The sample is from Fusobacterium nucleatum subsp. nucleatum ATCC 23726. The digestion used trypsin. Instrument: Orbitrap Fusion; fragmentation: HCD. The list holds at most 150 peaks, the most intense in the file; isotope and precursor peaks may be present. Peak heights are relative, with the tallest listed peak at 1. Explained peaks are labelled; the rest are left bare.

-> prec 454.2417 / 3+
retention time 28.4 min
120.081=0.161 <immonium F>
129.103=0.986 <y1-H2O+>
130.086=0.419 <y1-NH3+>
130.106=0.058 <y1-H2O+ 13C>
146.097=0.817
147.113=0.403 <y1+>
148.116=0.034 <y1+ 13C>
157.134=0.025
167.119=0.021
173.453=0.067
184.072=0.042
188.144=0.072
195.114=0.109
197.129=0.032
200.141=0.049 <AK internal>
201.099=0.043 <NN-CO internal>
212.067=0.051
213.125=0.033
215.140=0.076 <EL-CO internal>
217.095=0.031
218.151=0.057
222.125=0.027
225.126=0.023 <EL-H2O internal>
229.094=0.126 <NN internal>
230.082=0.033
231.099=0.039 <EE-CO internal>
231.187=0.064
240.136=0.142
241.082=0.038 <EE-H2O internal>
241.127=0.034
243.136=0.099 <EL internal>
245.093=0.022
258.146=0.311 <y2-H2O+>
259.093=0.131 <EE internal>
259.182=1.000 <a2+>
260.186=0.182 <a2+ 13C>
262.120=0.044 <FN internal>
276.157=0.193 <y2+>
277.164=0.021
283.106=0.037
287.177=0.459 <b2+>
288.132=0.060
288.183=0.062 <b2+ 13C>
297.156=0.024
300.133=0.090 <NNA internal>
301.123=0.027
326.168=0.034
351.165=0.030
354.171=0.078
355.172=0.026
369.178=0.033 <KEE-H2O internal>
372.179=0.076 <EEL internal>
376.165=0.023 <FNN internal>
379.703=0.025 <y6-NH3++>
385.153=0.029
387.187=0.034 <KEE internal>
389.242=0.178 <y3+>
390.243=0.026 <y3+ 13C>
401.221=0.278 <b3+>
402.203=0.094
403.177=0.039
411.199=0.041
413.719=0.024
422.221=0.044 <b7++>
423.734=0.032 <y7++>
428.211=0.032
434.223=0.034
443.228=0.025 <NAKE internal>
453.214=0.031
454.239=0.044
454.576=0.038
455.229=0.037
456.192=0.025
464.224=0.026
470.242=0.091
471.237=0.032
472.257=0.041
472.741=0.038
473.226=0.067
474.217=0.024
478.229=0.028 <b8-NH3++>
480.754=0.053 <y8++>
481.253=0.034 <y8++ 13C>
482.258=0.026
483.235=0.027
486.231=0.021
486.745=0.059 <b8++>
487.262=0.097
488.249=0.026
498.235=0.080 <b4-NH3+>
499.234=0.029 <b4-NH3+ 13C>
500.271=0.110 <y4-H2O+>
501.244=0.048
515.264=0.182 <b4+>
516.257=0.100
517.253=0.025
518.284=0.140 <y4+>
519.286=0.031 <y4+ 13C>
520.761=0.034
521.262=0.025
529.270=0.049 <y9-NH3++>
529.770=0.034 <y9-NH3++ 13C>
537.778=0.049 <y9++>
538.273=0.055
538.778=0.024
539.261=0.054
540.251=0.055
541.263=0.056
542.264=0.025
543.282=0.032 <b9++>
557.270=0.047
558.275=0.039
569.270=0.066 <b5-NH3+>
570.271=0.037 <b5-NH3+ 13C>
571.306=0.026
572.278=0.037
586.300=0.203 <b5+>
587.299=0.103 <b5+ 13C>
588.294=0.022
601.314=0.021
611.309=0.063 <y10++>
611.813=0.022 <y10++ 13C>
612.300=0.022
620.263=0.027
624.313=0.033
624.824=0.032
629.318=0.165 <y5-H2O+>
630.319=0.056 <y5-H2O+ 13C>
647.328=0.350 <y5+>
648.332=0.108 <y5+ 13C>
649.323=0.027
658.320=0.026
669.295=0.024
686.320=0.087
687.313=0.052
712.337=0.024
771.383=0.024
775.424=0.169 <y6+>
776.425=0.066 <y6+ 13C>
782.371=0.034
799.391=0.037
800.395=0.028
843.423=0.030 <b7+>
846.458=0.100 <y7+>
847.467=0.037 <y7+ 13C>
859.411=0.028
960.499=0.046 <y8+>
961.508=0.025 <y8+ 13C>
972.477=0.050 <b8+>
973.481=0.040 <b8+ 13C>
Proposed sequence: (+26)-IFNNAKEELEK
Estimated confidence: good
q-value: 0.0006
Species: Fusobacterium nucleatum